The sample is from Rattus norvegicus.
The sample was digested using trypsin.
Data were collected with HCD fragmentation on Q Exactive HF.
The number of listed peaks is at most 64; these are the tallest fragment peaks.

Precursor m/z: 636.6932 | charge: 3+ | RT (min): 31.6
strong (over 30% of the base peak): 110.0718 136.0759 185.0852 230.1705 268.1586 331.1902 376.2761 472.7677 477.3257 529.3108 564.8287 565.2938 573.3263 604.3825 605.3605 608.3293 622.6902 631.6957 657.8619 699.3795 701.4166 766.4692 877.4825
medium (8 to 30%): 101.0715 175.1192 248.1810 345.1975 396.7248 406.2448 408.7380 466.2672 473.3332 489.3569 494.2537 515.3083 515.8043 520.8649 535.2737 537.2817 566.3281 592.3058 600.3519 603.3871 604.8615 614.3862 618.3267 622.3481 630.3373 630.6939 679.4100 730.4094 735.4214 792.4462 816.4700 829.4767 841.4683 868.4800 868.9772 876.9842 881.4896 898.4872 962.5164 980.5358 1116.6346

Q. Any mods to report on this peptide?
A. Yes (a TMT 6/10/11-plex tag on the N-terminus and a TMT 6/10/11-plex tag on K14).

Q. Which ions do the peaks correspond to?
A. y1 +K(+229.16) 376.2761; y2 +T 477.3257; y3 +H 614.3862; y4 +S 701.4166; y5 +Q 829.4767; y7^2+ +TV 515.3083; y8 +S 1116.6346; b4 622.3481; b5 +L 735.4214; b6 +G 792.4462; b8 +ST 980.5358; b8-H2O 962.5164; precursor-H2O^3+ 630.6939; imm Q 101.0715; imm H 110.0718; tag ion 230.1705

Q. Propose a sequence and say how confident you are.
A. (+229.16)-TGFSLGSTVQSHTK(+229.16), 99%

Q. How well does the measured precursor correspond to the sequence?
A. The calculated m/z equals 636.6912; accordingly, the error equals +3.1 ppm.

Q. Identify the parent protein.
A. Guanylate-binding protein 2 (Gbp2, Q63663), residues 63 to 76.

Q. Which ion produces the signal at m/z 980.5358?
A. The annotation at m/z 980.5358 is b8, which stands for the first 8 residues (TGFSLGST), charge 1+.

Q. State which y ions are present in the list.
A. y1, y2, y3, y4, y5, y7 and y8.